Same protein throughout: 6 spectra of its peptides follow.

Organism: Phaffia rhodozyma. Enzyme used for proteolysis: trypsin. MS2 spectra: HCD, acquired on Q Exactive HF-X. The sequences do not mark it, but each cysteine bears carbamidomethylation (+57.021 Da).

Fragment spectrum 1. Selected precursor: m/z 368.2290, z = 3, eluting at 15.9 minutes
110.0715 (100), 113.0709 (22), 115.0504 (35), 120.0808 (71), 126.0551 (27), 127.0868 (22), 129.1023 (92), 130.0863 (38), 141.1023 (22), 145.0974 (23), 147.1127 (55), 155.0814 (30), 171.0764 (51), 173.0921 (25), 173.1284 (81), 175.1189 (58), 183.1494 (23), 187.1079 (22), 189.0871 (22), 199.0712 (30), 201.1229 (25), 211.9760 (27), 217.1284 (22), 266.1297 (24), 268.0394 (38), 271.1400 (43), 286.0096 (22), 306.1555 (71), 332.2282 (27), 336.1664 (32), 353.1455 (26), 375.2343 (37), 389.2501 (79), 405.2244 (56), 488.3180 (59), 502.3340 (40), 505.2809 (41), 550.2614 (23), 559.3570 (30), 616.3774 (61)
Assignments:
147.1127  y1
389.2501  y2
488.3180  y3
306.1555  b3
405.2244  b4
129.1023  y1-H2O
130.0863  y1-NH3
141.1023  a2
110.0715  imm(H)
Assignment: PAHVPIVK(gg)K
ID confidence: near certain, 99%

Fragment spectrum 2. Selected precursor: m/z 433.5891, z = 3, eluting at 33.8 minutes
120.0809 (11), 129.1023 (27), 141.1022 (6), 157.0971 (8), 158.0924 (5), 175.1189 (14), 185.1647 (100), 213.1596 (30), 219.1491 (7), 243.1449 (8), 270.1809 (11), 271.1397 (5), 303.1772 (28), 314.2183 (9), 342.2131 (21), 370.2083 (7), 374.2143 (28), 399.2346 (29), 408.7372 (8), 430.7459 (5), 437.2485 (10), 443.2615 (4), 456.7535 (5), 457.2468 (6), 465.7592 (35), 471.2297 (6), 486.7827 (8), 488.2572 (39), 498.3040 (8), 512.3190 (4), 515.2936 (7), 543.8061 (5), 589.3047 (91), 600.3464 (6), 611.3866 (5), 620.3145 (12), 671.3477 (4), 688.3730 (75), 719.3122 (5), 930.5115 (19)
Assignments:
175.1189  y1
303.1772  y3
374.2143  y4
488.2572  y5
589.3047  y6
688.3730  y7
930.5115  y8
465.7592  y8²⁺
515.2936  y9²⁺
543.8061  y10²⁺
600.3464  y11²⁺
213.1596  b2
270.1809  b3
611.3866  b5
158.0924  y1-NH3
471.2297  y5-NH3
671.3477  y7-NH3
456.7535  y8-H2O²⁺
457.2468  y8-NH3²⁺
185.1647  a2
129.1023  int(GV-CO)
157.0971  int(GV)
314.2183  int(VK(gg)-CO)
342.2131  int(VK(gg))
399.2346  int(GVK(gg))
443.2615  int(K(gg)VT)
498.3040  int(GVK(gg)V)
512.3190  int(LGVK(gg))
Assignment: VLGVK(gg)VTNAGAR
ID confidence: near certain, 99%

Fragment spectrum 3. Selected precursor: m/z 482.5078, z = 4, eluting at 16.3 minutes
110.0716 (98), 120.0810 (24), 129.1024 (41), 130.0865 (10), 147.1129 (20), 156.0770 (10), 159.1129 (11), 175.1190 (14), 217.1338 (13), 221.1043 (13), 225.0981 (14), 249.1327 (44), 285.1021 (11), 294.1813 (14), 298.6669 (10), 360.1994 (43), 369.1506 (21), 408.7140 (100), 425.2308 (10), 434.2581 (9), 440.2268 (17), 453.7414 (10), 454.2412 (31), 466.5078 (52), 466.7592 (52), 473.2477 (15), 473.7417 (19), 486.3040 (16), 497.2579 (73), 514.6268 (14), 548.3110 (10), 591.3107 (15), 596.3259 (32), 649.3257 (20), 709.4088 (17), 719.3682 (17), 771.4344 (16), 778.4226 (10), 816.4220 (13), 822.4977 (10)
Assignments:
175.1190  y1
360.1994  y3
497.2579  y4
249.1327  y4²⁺
596.3259  y5
298.6669  y5²⁺
709.4088  y6
822.4977  y7
434.2581  y10³⁺
771.4344  y13²⁺
514.6268  y13³⁺
548.3110  y14³⁺
285.1021  b2
221.1043  b2-CH4SO
466.5078  p-CH4SO⁴⁺
110.0716  imm(H)
466.7592  p-CH4SO⁴⁺ isotope
Assignment: HM(ox)TPSGHK(gg)VLLVHNAR
ID confidence: near certain, 99%

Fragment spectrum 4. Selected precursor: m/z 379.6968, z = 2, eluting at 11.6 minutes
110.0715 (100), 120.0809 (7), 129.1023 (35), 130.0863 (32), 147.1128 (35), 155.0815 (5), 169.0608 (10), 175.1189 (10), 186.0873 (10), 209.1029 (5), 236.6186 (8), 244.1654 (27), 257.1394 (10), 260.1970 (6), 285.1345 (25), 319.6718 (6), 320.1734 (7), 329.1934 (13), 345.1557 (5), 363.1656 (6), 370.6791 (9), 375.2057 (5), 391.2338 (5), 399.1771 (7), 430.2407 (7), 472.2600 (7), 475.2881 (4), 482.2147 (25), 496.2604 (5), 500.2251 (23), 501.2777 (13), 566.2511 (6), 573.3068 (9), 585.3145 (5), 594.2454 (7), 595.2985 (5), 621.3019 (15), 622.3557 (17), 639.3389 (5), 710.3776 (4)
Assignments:
147.1128  y1
244.1654  y2
375.2057  y3
472.2600  y4
573.3068  y5
186.0873  b2
129.1023  y1-H2O
130.0863  y1-NH3
169.0608  b2-NH3
Assignment: GQTPMPK
ID confidence: near certain, 99%

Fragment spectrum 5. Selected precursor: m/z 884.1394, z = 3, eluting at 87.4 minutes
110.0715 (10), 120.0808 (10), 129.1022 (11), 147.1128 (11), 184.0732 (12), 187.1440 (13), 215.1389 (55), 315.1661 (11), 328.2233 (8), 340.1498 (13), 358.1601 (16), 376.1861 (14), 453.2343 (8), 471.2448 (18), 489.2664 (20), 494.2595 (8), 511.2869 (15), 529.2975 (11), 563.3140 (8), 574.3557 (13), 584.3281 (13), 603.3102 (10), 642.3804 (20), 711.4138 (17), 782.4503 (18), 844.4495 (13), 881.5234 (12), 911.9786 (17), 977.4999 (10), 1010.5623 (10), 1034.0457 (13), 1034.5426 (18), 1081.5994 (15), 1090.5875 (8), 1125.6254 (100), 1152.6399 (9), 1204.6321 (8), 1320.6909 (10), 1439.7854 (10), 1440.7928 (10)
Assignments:
147.1128  y1
574.3557  y6
711.4138  y7
782.4503  y8
881.5234  y9
1010.5623  y10
1081.5994  y11
1152.6399  y12
911.9786  y17²⁺
977.4999  y18²⁺
1034.0457  y19²⁺
1090.5875  y20²⁺
1204.6321  y22²⁺
358.1601  b3
471.2448  b4
584.3281  b5
129.1022  y1-H2O
340.1498  b3-H2O
453.2343  b4-H2O
1034.5426  b9-H2O
215.1389  a2
315.1661  int(GVSA)
110.0715  imm(H)
120.0808  imm(F)
Assignment: EIDLLLMHSGK(gg)FAAEVAHGVSALK
ID confidence: near certain, 99%

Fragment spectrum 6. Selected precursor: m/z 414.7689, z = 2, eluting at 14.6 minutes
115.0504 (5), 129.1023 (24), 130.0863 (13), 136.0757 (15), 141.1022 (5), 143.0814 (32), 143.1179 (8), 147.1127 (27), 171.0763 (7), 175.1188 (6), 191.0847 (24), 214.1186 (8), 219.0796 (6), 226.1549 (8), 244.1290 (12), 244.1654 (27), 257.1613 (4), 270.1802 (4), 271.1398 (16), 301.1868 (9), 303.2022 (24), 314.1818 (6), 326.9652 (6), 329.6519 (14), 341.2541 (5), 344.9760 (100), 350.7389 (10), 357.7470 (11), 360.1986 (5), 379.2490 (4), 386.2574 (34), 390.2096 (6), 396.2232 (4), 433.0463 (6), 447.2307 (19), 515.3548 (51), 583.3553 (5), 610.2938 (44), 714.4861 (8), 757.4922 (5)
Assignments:
147.1127  y1
303.2022  y3
515.3548  y5
757.4922  y6
379.2490  y6²⁺
314.1818  b2
583.3553  b5
129.1023  y1-H2O
130.0863  y1-NH3
396.2232  b3-NH3
270.1802  int(VLG)
Assignment: AK(gg)VLGVK
ID confidence: near certain, 99%

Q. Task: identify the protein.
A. 60s ribosomal protein l32 (A0A0F7SUB6).

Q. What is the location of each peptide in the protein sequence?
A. PAHVPIVKK (2-10), GQTPMPK (46-52), HMTPSGHKVLLVHNAR (63-78), EIDLLLMHSGKFAAEVAHGVSALK (79-102), AKVLGVK (110-116), VLGVKVTNAGAR (112-123).

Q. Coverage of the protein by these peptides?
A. Coverage = 70/128 residues = 55%.